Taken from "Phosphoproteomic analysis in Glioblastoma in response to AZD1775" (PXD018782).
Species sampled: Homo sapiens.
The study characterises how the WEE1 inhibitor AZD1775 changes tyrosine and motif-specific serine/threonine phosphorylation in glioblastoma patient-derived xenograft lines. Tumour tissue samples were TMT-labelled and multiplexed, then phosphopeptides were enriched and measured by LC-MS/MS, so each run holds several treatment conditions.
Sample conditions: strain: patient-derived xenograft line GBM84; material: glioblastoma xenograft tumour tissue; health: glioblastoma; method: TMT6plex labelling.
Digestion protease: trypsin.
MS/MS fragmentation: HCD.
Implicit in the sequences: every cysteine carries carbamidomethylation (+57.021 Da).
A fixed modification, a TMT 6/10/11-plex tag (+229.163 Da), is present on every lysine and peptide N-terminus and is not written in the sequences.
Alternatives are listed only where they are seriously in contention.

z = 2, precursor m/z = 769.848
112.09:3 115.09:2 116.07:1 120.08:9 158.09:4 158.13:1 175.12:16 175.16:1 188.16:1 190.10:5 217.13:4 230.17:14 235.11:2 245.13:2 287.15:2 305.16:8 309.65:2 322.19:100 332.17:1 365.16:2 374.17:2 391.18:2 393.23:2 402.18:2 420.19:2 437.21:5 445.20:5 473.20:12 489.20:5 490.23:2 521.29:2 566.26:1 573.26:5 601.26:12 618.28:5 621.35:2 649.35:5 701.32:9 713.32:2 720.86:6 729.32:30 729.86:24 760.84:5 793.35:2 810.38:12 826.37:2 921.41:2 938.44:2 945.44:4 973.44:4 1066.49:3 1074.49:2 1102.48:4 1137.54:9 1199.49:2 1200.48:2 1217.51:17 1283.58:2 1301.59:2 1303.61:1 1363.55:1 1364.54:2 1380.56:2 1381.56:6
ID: Y(+79.97)QQPFEDFR
Conf.: 0.99
Formula: C65[13C]4H97N15[15N]O22P | Monoisotopic mass: 1537.6806 Da | Bond coverage: 8 of 8 | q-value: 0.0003 | Protein match: 1-phosphatidylinositol 4,5-bisphosphate phosphodiesterase gamma-1 (PLCG1, P19174) | Protein positions: 1253-1261 | Organism: Homo sapiens | Neutral mass: 1537.681 Da
What each peak is:
112.09 3 imm. R-NH3
115.09 2 ?
116.07 1 ?
120.08 9 imm. F
158.09 4 y1-NH3+
158.13 1 ?
175.12 16 y1+
175.16 1 ?
188.16 1 ?
190.10 5 ?
217.13 4 int(PF-CO)
230.17 14 cleaved tag
235.11 2 ?
245.13 2 int(PF)
287.15 2 ?
305.16 8 y2-NH3+
309.65 2 ?
322.19 100 y2+
332.17 1 ?
365.16 2 ?
374.17 2 int(PFE)
391.18 2 ?
393.23 2 ?
402.18 2 ?
420.19 2 y3-NH3+
437.21 5 y3+
445.20 5 a1+
473.20 12 b1+
489.20 5 int(PFED)
490.23 2 ?
521.29 2 ?
566.26 1 y4+
573.26 5 a2+
601.26 12 b2+
618.28 5 ?
621.35 2 ?
649.35 5 ?
701.32 9 a3+
713.32 2 y5+
720.86 6 parent-H3PO4++
729.32 30 b3+
729.86 24 ?
760.84 5 parent-H2O++
793.35 2 y6-NH3+
810.38 12 y6+
826.37 2 b4+
921.41 2 y7-NH3+
938.44 2 y7+
945.44 4 a5+
973.44 4 b5+
1066.49 3 y8+
1074.49 2 a6+
1102.48 4 b6+
1137.54 9 ?
1199.49 2 b7-H2O+
1200.48 2 b7-NH3+
1217.51 17 b7+
1283.58 2 ?
1301.59 2 ?
1303.61 1 ?
1363.55 1 ?
1364.54 2 ?
1380.56 2 ?
1381.56 6 ?